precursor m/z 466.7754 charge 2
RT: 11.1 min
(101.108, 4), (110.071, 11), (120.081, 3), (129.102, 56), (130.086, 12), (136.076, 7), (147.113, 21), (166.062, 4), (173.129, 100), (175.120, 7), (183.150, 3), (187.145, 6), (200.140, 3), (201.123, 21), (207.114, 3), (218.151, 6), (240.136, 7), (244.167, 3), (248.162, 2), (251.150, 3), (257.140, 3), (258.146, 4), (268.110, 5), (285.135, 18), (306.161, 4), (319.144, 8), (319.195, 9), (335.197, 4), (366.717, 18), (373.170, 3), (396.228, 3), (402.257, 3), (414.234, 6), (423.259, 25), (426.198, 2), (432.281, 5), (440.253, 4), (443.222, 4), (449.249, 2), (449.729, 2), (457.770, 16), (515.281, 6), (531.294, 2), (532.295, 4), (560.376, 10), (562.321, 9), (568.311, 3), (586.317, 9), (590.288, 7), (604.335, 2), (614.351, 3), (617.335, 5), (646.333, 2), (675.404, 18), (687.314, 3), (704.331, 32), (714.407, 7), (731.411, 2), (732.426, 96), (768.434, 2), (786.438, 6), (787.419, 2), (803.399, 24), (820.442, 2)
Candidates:
1) SLGDKITAK (0.99)
Modified residues: none
Formula: C40H73N11O14
Theoretical neutral mass: 931.5338 Da
Matched intensity: 65%
Cleavages seen: 8 of 8
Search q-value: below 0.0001
Source protein: Pyruvate carboxylase (Celly_0558, F0RAK0)
Protein positions: 114-122
Species: Cellulophaga lytica
Observed mass: 931.536 Da
Order not fixed by the main ion series: none
Identified fragments: 101.108 K immonium | 129.102 y1-H2O | 130.086 y1-NH3 | 147.113 y1 | 173.129 a2 | 200.140 y2-H2O | 201.123 b2 | 218.151 y2 | 240.136 b3-H2O | 258.146 b3 | 319.195 y3 | 366.717 y7++ | 373.170 b4 | 414.234 internal LGDK | 423.259 y8++ | 432.281 y4 | 457.770 prec-H2O++ | 560.376 y5 | 614.351 b6 | 675.404 y6 | 732.426 y7 | 786.438 b8

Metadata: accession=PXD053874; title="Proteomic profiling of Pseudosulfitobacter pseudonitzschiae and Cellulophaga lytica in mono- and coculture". Species listed for the study: Cellulophaga lytica and Pseudosulfitobacter pseudonitzschiae. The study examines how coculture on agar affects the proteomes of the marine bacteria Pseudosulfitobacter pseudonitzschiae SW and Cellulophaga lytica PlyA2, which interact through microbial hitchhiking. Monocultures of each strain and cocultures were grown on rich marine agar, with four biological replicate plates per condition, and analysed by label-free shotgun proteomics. Experimental condition: material: cells from agar colonies; medium: RMAR agar (1.2% agar). The peptides come from proteins digested with trypsin. These are HCD spectra acquired on Orbitrap Exploris 480.